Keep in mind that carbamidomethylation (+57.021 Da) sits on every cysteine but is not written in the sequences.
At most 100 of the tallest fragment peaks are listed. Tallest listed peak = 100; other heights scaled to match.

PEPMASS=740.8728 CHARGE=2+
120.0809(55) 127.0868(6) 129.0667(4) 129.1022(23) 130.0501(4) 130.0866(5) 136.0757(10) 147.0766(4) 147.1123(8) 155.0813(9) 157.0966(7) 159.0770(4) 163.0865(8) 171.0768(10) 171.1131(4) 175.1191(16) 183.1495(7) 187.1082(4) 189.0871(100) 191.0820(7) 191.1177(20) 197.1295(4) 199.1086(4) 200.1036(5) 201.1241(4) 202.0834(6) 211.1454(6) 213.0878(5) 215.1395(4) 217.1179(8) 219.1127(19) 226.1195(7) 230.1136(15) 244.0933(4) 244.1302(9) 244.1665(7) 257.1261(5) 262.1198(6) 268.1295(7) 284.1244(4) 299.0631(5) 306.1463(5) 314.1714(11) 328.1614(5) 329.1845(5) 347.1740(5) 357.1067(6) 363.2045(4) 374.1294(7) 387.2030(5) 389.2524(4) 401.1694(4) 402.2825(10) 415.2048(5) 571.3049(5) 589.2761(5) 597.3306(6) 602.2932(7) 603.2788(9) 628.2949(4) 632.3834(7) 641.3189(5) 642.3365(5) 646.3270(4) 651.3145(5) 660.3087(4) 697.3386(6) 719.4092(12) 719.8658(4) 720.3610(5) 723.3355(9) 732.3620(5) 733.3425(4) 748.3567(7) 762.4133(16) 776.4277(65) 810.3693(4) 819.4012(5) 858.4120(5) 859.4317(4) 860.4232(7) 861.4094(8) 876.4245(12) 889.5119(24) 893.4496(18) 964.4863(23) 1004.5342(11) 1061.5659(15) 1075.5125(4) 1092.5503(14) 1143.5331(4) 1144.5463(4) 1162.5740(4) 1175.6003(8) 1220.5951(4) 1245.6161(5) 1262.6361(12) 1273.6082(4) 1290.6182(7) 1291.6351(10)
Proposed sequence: FASNGDIGSGSVTLR [99%]
Modifications: none; Molecular formula: C62H101N19O23; Calculated monoisotopic mass: 1479.7318 Da; Observed mass: 1479.731 Da; Order not fixed by the main ion series: F1-A2, G10-V12, T13-L14
Fragment annotation: 120.08: imm. F, 175.12: y1+, 191.12: a2+, 202.08: internal-GSG, 219.11: b2+, 226.12: internal-GSV-H2O, 244.13: internal-GSV, 306.15: b3+, 374.13: internal-SNGD, 389.25: y3+, 632.38: y6+, 719.41: y7+, 732.36: precursor-NH3++, 776.43: y8+, 889.51: y9+, 1004.53: y10+, 1061.57: y11+, 1175.60: y12+, 1245.62: y13-NH3+, 1262.64: y13+

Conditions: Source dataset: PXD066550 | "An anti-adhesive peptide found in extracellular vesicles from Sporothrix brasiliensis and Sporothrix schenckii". The sample derives from Sporothrix sp. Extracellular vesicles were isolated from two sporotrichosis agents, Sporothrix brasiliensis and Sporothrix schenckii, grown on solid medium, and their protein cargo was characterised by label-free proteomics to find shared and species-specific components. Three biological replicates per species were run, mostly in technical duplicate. The enzyme used for digestion was trypsin. Note that the data were acquired on Orbitrap Exploris 480 with HCD fragmentation.